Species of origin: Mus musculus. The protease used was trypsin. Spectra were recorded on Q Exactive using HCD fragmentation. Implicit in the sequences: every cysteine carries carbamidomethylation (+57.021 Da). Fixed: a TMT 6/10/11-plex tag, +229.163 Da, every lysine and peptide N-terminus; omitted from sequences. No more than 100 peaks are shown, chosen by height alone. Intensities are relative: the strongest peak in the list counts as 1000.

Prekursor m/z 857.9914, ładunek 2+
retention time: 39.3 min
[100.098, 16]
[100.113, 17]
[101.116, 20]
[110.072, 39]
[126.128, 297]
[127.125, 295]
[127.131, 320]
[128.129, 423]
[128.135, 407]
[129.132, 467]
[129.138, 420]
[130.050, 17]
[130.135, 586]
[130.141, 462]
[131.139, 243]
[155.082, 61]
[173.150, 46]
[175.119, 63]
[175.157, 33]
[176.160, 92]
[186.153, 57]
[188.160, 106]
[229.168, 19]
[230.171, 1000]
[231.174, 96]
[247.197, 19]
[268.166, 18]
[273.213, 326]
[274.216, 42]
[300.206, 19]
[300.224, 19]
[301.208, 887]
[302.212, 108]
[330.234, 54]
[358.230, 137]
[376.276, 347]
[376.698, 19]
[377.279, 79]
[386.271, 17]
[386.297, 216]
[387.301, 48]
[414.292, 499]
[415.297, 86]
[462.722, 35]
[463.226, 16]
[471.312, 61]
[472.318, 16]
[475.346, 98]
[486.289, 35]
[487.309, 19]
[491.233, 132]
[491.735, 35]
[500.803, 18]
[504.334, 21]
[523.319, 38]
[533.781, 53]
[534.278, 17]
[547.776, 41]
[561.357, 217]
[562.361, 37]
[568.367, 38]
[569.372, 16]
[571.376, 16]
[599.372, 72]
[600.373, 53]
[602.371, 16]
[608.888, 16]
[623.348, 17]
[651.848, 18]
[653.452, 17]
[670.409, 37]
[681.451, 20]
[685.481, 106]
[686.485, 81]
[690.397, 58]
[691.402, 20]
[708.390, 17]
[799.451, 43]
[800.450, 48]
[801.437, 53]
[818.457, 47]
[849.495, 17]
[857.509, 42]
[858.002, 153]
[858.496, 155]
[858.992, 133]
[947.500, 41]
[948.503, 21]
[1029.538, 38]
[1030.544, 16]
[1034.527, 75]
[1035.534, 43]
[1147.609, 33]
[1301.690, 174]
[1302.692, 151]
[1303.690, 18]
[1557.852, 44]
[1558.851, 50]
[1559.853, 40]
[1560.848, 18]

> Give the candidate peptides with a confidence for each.
ALPGLSEQEGQK
Probability: 99%
Close rivals: none close

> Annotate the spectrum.
230.171 cleaved tag
301.208 b1
130.135 reporter ion
414.292 b2
129.132 reporter ion
130.141 reporter ion
128.129 reporter ion
129.138 reporter ion
128.135 reporter ion
376.276 y1
273.213 a1
127.131 reporter ion
126.128 reporter ion
127.125 reporter ion
131.139 reporter ion
561.357 y3
386.297 a2
1301.690 y10
1302.692 y10 isotope
302.212 b1 isotope
231.174 cleaved tag isotope
415.297 b2 isotope
377.279 y1 isotope
1034.527 y7
155.082 int. PG
690.397 y4
801.437 y5-NH3
800.450 y5-H2O
387.301 a2 isotope
818.457 y5
1035.534 y7 isotope
274.216 a1 isotope
947.500 y6
568.367 b4
562.361 y3 isotope
1147.609 y8
504.334 y2
948.503 y6 isotope
681.451 b5
691.402 y4 isotope
487.309 y2-NH3
268.166 int. LPG
1303.690 y10 2nd isotope
653.452 a5
569.372 b4 isotope

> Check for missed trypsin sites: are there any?
Missed cleavages: none.

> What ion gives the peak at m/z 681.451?
The ion at m/z 681.451 is b5, corresponding to the first 5 residues (ALPGL), charge 1+.

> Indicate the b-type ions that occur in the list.
b1, b2, b4 and b5.

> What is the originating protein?
Glypican-1 (Gpc1, Q9QZF2), residues 516 to 527.